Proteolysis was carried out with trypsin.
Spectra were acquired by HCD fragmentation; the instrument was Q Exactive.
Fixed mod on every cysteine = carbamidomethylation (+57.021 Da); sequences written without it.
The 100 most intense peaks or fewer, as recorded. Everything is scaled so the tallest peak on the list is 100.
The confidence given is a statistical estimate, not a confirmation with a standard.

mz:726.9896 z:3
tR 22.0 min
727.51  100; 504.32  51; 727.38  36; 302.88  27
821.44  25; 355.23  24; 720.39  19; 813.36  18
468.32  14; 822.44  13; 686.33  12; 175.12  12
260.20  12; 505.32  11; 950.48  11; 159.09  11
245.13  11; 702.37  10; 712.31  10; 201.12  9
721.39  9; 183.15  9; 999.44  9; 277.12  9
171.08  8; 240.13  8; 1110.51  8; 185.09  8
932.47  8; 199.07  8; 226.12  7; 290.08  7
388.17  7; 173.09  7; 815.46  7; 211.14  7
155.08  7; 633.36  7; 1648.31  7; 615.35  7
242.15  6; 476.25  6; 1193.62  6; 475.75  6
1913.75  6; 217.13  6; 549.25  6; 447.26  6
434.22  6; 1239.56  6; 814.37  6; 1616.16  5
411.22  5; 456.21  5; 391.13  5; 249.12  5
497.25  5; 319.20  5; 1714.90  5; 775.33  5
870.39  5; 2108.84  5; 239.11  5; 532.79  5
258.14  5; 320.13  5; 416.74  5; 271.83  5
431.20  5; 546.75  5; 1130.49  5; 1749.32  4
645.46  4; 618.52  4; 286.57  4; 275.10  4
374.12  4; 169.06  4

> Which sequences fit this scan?
EKDTM(ox)ATFECETSEPFIK
Chance of being right: 99%
Lower-ranked matches: none

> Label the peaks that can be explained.
240.13 -> b(2)-H2O | 258.14 -> b(2) | 260.20 -> y(2) | 320.13 -> int TM(ox)A | 388.17 -> b(7)-H2O 2+ | 391.13 -> int CET | 411.22 -> y(7) 2+ | 456.21 -> b(4)-H2O | 475.75 -> y(8) 2+ | 476.25 -> y(8) 2+ isotope | 504.32 -> y(4) | 505.32 -> y(4) isotope | 546.75 -> y(9)-H2O 2+ | 615.35 -> y(5)-H2O | 633.36 -> y(5) | 702.37 -> y(6)-H2O | 720.39 -> y(6) | 721.39 -> y(6) isotope | 775.33 -> b(7)-H2O | 821.44 -> y(7) | 822.44 -> y(7) isotope | 932.47 -> y(8)-H2O | 950.48 -> y(8) | 1110.51 -> y(9) | 1239.56 -> y(10)

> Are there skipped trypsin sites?
Number missed: 1, directly after K2.

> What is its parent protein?
Titin (Ttn, A2ASS6), residues 2193 to 2210.

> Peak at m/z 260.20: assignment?
You are looking at y(2) at m/z 260.20, which corresponds to the last 2 residues (IK), charge 1+.

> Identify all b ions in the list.
b2.